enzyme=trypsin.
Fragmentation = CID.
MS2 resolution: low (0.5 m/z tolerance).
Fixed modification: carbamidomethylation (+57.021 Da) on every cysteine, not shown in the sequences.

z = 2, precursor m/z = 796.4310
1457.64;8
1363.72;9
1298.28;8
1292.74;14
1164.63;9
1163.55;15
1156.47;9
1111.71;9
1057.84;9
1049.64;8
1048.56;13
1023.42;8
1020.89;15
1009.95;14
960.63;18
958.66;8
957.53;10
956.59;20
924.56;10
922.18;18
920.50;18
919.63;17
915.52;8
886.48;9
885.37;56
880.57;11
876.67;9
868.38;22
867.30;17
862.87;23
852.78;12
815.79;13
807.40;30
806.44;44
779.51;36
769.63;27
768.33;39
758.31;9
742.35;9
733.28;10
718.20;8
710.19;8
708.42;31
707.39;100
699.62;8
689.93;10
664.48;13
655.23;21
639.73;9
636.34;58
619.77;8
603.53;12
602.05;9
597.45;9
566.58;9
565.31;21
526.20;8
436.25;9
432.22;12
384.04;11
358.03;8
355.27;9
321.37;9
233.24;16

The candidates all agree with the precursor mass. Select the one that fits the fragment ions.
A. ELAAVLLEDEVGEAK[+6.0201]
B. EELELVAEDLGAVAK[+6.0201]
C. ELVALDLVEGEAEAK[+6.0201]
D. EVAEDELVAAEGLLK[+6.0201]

Select D (EVAEDELVAAEGLLK[+6.0201]). The b and y ions that match come to 3 for A, 0 for B, 1 for C and 13 for D.

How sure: 99%
Peaks accounted for: y4 at 436.25; b5-H2O at 526.20; y5 at 565.31; y6 at 636.34; b6-H2O at 655.23; y7 at 707.39; y7 isotope at 708.42; a7 at 758.31; b7-H2O at 768.33; y8 at 806.44; b8-H2O at 867.30; b8 at 885.37; b8 isotope at 886.48; y9 at 919.63; y10 at 1048.56; y10 isotope at 1049.64; b11 at 1156.47; y11 at 1163.55; y11 isotope at 1164.63; y12 at 1292.74; y13 at 1363.72